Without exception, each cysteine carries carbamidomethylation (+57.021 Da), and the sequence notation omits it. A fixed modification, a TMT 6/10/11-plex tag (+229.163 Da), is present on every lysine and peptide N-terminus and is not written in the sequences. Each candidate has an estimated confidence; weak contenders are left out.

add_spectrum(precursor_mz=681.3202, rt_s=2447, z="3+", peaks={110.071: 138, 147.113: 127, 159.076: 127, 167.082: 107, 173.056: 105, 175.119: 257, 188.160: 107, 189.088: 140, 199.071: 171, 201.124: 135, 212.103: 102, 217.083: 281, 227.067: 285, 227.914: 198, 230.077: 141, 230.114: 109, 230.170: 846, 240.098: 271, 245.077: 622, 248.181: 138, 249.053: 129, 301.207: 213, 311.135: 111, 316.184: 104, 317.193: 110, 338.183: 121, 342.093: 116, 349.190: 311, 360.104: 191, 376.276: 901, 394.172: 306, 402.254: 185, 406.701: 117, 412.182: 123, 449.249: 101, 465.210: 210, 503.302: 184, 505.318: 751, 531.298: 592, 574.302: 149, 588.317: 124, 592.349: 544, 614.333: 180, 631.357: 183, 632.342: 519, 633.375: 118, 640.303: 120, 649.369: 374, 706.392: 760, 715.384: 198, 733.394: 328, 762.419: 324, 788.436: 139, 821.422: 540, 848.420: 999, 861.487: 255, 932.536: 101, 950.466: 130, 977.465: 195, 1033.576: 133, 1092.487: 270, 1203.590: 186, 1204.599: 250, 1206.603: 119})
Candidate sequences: {"ATETTDEDEDGGSEK": 0.99}
Precursor mass error: +0.5 ppm
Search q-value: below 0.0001
Taxon: Homo sapiens
Neutral mass: 2040.939 Da
Peaks accounted for:
* 173.056 = internal DG
* 189.088 = internal TD-CO
* 199.071 = internal TD-H2O
* 217.083 = internal TD
* 227.067 = internal DE-H2O
* 230.077 = internal DGG
* 230.170 = whole tag
* 245.077 = internal DE
* 301.207 = b1+
* 316.184 = y4-H2O++
* 342.093 = internal DED-H2O
* 360.104 = internal DED
* 376.276 = y1+
* 402.254 = b2+
* 503.302 = a3+
* 505.318 = y2+
* 531.298 = b3+
* 592.349 = y3+
* 614.333 = b4-H2O+
* 631.357 = y4-H2O+
* 632.342 = b4+
* 649.369 = y4+
* 706.392 = y5+
* 715.384 = b5-H2O+
* 733.394 = b5+
* 821.422 = y6+
* 848.420 = b6+
* 950.466 = y7+
* 977.465 = b7+
* 1092.487 = b8+

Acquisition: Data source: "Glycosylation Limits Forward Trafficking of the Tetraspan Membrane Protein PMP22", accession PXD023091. Organism(s): Homo sapiens. Sample conditions: strain: HEK293; material: cell lysate; treatment: anti-myc co-immunoprecipitation (PMP22 bait); extract: anti-myc immunoprecipitate; method: TMT 6-plex, MudPIT LC-MS/MS. Digestion of the proteins employed trypsin. The fragments were produced by HCD.